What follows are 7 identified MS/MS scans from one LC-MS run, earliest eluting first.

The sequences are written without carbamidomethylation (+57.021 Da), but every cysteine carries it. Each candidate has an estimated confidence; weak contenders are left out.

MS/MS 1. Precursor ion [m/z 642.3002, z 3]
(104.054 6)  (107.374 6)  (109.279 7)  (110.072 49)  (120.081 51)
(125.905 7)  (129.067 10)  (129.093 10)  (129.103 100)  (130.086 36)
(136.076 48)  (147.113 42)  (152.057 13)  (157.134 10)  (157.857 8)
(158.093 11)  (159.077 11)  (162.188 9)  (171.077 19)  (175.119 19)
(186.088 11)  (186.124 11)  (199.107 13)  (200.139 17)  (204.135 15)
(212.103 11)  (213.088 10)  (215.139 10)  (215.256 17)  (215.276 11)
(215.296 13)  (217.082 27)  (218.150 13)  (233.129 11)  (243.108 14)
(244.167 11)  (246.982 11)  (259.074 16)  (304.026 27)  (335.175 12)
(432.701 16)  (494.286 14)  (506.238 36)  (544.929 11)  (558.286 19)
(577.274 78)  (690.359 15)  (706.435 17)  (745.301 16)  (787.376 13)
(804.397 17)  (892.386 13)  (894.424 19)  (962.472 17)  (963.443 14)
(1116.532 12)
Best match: TN[Deamidated]GNDKNFASANIAGNMGK
Est. probability: 95%
PTMs: deamidation on N2 | Calculated mass: 1923.8745 Da | Intensity explained: 48% | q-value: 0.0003
Explained peaks: 104.054 is Imm-M, 120.081 is Imm-F, 129.103 is y1-H2O, 130.086 is y1-NH3, 147.113 is y1, 186.124 is y2-H2O, 204.135 is y2, 217.082 is b2, 243.108 is int. AGN, 335.175 is y3, 506.238 is y5, 577.274 is y6, 690.359 is y7, 745.301 is b7, 787.376 is y8-NH3, 804.397 is y8, 892.386 is b8, 962.472 is y10

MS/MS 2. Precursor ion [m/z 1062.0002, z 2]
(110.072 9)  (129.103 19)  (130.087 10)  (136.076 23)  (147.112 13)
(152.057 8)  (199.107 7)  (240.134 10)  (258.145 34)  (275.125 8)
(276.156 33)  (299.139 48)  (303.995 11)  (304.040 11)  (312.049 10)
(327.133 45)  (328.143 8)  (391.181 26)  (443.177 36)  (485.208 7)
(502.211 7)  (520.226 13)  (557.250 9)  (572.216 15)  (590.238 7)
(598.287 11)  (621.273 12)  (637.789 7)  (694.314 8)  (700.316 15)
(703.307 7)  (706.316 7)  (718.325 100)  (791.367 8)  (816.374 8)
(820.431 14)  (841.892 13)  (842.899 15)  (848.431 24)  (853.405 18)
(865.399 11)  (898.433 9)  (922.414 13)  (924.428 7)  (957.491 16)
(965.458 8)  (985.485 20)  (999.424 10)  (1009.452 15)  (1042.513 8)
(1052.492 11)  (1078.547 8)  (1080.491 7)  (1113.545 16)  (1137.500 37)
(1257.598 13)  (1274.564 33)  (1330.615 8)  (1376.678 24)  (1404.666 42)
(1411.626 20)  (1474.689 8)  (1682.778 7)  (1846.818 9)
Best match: YYITGLHHGASGFPTEDEK selected as M+1
Est. probability: 99%
PTMs: none | Calculated mass: 2120.9803 Da | Intensity explained: 82% | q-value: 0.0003
Explained peaks: 110.072 is Imm-H, 129.103 is y1-H2O, 130.087 is y1-NH3, 136.076 is Imm-Y, 147.112 is y1, 199.107 is int. PT, 258.145 is y2-H2O, 275.125 is int. HH, 276.156 is y2, 299.139 is a2, 327.133 is b2, 391.181 is y3, 443.177 is int. PTED, 502.211 is y4-H2O, 520.226 is y4, 572.216 is int. PTEDE, 598.287 is b5, 621.273 is y5, 637.789 is y12++, 700.316 is y6-H2O, 706.316 is y13++, 718.325 is y6, 791.367 is y15++, 820.431 is a7, 841.892 is y16++, 848.431 is b7, 865.399 is y7, 898.433 is y17++, 922.414 is y8, 957.491 is a8, 985.485 is b8, 1009.452 is y9, 1042.513 is b9, 1052.492 is precursor-H2O++, 1080.491 is y10, 1113.545 is b10, 1137.500 is y11, 1257.598 is b12, 1274.564 is y12, 1376.678 is a13, 1404.666 is b13, 1411.626 is y13, 1682.778 is y16, 1846.818 is b17

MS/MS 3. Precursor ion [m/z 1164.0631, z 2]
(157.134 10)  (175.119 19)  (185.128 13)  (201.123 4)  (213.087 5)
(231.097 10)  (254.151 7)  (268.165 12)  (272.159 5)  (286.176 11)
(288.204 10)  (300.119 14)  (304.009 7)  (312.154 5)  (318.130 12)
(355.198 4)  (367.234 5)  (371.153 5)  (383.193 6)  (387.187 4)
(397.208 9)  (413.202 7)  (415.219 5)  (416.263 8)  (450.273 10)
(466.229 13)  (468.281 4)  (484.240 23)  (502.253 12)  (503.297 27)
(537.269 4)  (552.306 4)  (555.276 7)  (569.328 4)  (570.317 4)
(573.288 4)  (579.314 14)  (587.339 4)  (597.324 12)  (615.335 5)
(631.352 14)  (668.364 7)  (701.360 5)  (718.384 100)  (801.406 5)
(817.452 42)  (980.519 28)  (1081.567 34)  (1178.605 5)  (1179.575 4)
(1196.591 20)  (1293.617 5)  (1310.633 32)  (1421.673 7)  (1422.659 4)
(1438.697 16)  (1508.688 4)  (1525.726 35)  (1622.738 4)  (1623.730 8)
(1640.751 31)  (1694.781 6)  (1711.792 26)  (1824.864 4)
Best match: ALTESLADSQNDTYVSQSQIR selected as M+1
Est. probability: 99%
PTMs: none | Calculated mass: 2325.1084 Da | Intensity explained: 85% | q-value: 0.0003
Explained peaks: 157.134 is a2, 175.119 is y1, 185.128 is b2, 201.123 is int. SL, 213.087 is int. TE-H2O, 231.097 is int. TE, 254.151 is int. SLA-H2O, 268.165 is b3-H2O, 272.159 is int. SLA, 286.176 is b3, 288.204 is y2, 300.119 is int. TES-H2O, 318.130 is int. TES, 387.187 is int. SLAD, 397.208 is b4-H2O, 415.219 is b4, 416.263 is y3, 484.240 is b5-H2O, 502.253 is b5, 503.297 is y4, 587.339 is a6, 597.324 is b6-H2O, 615.335 is b6, 631.352 is y5, 668.364 is b7-H2O, 701.360 is y6-NH3, 718.384 is y6, 801.406 is b8, 817.452 is y7, 980.519 is y8, 1081.567 is y9, 1179.575 is y10-NH3, 1196.591 is y10, 1293.617 is y11-NH3, 1310.633 is y11, 1421.673 is y12-NH3, 1438.697 is y12, 1508.688 is y13-NH3, 1525.726 is y13, 1622.738 is y14-H2O, 1623.730 is y14-NH3, 1640.751 is y14, 1711.792 is y15, 1824.864 is y16

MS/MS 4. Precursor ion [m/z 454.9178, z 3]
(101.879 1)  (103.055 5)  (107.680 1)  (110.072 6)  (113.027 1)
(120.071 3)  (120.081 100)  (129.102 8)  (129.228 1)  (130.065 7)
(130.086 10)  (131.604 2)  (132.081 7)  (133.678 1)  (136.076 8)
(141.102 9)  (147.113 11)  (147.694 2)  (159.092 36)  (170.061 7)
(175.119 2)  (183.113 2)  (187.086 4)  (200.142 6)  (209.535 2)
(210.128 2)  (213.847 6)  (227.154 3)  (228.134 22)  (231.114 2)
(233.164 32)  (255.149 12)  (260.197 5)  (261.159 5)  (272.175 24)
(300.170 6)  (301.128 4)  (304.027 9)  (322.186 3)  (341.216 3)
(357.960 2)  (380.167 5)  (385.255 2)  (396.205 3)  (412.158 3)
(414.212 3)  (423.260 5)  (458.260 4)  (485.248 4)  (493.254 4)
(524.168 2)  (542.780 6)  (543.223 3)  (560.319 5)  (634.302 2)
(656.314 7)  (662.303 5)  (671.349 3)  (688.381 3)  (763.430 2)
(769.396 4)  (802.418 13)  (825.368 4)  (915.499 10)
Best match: FLWLNQHYLK selected as M+1
Est. probability: 99%
PTMs: none | Calculated mass: 1360.7292 Da | Intensity explained: 70% | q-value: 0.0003
Explained peaks: 110.072 is Imm-H, 120.081 is Imm-F, 129.102 is y1-H2O, 130.086 is y1-NH3, 136.076 is Imm-Y, 147.113 is y1, 159.092 is Imm-W, 228.134 is int. LN, 233.164 is a2, 260.197 is y2, 261.159 is b2, 272.175 is int. LW-CO, 300.170 is int. LW, 301.128 is int. HY, 380.167 is int. NQH, 414.212 is int. WLN, 423.260 is y3, 458.260 is y7++, 493.254 is int. LNQH, 542.780 is b8-H2O++, 560.319 is b4, 671.349 is y5-NH3, 688.381 is y5, 802.418 is b6, 915.499 is y7

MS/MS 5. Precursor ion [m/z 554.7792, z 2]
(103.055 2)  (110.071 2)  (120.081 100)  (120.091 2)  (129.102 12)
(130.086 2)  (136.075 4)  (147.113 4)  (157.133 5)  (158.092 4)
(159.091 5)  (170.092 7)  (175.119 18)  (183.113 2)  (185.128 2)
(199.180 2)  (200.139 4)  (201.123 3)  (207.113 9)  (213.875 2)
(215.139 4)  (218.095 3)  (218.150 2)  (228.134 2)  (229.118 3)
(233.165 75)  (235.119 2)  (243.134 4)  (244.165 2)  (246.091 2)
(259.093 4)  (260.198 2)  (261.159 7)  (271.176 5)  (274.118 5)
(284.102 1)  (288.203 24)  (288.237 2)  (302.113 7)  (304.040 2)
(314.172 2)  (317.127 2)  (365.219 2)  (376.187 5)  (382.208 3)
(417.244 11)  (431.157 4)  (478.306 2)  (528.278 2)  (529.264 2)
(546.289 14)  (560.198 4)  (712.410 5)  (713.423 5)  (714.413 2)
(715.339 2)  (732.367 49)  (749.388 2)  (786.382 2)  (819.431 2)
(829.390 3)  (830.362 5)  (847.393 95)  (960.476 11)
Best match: FIDWEELR selected as M+1
Est. probability: 99%
PTMs: none | Calculated mass: 1106.5397 Da | Intensity explained: 81% | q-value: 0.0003
Explained peaks: 120.081 is Imm-F, 158.092 is y1-NH3, 159.091 is Imm-W, 175.119 is y1, 201.123 is int. ID-CO, 215.139 is int. EL-CO, 229.118 is int. ID, 233.165 is a2, 243.134 is int. EL, 259.093 is int. EE, 261.159 is b2, 271.176 is y2-NH3, 274.118 is int. DW-CO, 288.203 is y2, 302.113 is int. DW, 376.187 is b3, 417.244 is y3, 431.157 is int. DWE, 528.278 is y4-H2O, 529.264 is y4-NH3, 546.289 is y4, 560.198 is int. DWEE, 715.339 is y5-NH3, 732.367 is y5, 829.390 is y6-H2O, 830.362 is y6-NH3, 847.393 is y6, 960.476 is y7

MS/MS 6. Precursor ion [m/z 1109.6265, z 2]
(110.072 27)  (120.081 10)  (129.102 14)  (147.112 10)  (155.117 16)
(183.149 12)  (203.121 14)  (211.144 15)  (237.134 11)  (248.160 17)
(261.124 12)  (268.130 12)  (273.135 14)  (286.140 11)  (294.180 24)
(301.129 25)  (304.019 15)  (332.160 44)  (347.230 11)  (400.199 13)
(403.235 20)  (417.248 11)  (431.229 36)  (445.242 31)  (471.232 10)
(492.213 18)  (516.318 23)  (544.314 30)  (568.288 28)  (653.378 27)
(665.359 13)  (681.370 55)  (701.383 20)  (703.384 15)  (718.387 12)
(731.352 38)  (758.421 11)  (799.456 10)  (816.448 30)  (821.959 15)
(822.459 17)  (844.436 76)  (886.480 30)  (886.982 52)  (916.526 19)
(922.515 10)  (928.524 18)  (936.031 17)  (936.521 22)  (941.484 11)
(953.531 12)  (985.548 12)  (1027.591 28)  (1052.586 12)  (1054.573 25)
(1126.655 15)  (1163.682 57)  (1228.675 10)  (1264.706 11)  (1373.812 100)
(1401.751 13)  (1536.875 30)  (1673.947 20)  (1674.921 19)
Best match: IPYAVHYPIPLHLQEVVTK selected as M+1
Est. probability: 99%
PTMs: none | Calculated mass: 2216.2358 Da | Intensity explained: 76% | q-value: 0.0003
Explained peaks: 110.072 is Imm-H, 129.102 is y1-H2O, 147.112 is y1, 183.149 is a2, 211.144 is b2, 237.134 is int. VH, 248.160 is y2, 261.124 is int. PY, 273.135 is int. HY-CO, 301.129 is int. HY, 332.160 is int. PYA, 347.230 is y3, 400.199 is int. VHY, 417.248 is a4, 431.229 is int. PYAV, 445.242 is b4, 471.232 is int. YAVH, 516.318 is a5, 544.314 is b5, 568.288 is int. PYAVH, 653.378 is a6, 681.370 is b6, 701.383 is b12++, 718.387 is int. PLHLQE, 731.352 is int. PYAVHY, 799.456 is y7-NH3, 821.959 is b14++, 822.459 is b14++ M+1, 844.436 is b7, 886.480 is b15++, 886.982 is b15++ M+1, 922.515 is y16++, 936.521 is y8-NH3, 941.484 is b8, 953.531 is y8, 985.548 is b17++, 1052.586 is y18++, 1054.573 is b9, 1163.682 is y10, 1264.706 is b11, 1373.812 is y12, 1401.751 is b12, 1536.875 is y13, 1673.947 is y14

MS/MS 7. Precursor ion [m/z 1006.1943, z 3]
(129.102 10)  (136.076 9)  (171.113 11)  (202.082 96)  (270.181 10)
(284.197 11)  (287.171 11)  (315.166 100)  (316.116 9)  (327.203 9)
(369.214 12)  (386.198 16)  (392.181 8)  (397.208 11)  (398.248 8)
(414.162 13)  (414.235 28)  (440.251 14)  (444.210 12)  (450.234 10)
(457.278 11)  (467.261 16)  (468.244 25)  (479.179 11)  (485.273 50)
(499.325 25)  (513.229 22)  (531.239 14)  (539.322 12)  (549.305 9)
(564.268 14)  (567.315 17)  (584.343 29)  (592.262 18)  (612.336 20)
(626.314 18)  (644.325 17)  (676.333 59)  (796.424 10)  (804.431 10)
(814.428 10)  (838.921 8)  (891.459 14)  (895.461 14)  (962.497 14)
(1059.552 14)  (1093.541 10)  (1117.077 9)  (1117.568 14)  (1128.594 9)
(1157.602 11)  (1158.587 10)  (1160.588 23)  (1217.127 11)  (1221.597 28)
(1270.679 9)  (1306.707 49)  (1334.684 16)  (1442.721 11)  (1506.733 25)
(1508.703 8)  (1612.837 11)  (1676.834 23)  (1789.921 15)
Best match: SNLVAVISN[Deamidated]GTAVLGLGDIGAMASKPVM[Oxidation]EGK
Est. probability: 98%
PTMs: deamidation on N9 and oxidation on M28 | Calculated mass: 3015.5621 Da | Intensity explained: 69% | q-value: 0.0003
Explained peaks: 129.102 is y1-H2O, 171.113 is int. VA, 202.082 is b2, 270.181 is int. VAV, 284.197 is int. LVA, 287.171 is a3, 315.166 is b3, 327.203 is int. NLV, 397.208 is b4-NH3, 414.235 is b4, 457.278 is a5, 467.261 is b5-H2O, 468.244 is b5-NH3, 485.273 is b5, 567.315 is b6-NH3, 584.343 is b6, 612.336 is y6-CH4SO, 676.333 is y6, 804.431 is y7, 838.921 is y17++, 891.459 is y8, 895.461 is y18++, 962.497 is y9, 1059.552 is y22++, 1093.541 is y10, 1117.077 is y23++, 1117.568 is y23++ M+1, 1128.594 is b12, 1157.602 is y12-CH4SO, 1160.588 is y24++, 1217.127 is y25++, 1221.597 is y12, 1270.679 is y13-CH4SO, 1334.684 is y13, 1506.733 is y15, 1612.837 is y17-CH4SO, 1676.834 is y17, 1789.921 is y18

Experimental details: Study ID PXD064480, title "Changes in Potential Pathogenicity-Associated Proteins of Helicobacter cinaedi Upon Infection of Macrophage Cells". Taxon: Helicobacter cinaedi CCUG 18818 = ATCC BAA-847. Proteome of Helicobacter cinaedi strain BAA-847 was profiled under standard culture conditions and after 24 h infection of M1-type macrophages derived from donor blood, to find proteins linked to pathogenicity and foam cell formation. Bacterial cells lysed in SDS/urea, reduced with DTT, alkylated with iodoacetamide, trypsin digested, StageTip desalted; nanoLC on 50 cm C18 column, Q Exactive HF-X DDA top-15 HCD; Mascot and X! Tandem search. The sample: strain: ATCC BAA-847. The proteins were cleaved with trypsin.